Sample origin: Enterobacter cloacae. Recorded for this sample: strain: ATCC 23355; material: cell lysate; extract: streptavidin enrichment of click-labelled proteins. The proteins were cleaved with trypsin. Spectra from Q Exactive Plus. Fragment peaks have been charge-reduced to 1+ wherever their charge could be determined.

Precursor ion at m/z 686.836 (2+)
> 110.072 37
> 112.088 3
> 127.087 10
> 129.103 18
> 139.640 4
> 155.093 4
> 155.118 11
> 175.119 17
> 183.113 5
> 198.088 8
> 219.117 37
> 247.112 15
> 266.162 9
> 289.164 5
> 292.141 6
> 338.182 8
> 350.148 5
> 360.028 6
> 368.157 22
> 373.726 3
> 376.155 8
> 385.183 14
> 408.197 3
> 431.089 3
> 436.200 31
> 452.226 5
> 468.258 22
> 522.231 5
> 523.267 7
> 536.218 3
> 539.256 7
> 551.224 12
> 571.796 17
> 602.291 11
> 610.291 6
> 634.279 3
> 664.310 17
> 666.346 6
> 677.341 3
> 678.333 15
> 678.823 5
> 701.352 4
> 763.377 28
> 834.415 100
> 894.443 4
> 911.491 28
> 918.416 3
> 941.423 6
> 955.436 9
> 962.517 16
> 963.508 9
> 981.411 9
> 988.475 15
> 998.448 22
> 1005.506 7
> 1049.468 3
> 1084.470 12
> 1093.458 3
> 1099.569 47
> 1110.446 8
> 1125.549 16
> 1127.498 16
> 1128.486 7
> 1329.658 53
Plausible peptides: {"TEHK(+43.01)AVLDTC(+57.02)R": 0.90}
PTMs: carbamylation on K4 and carbamidomethylation on C10
Calculated monoisotopic mass: 1371.6565 Da
Matched intensity: 42%
Cleavages seen: 8 of 10
Protein: Cysteine desulfurase IscS (iscS, A0AA42QW76)
Location: 102-112
Peak identities:
mz,ion
834.415,y7
110.072,imm H
436.200,y3
763.377,y6
368.157,b3
175.119,y1
664.310,y5
571.796,y9^2+
1125.549,y9-NH3
678.333,precursor-NH3^2+
988.475,y8-NH3
551.224,y4
1005.506,y8
539.256,b4
610.291,b5
350.148,b3-H2O
522.231,b4-NH3
112.088,imm R-NH3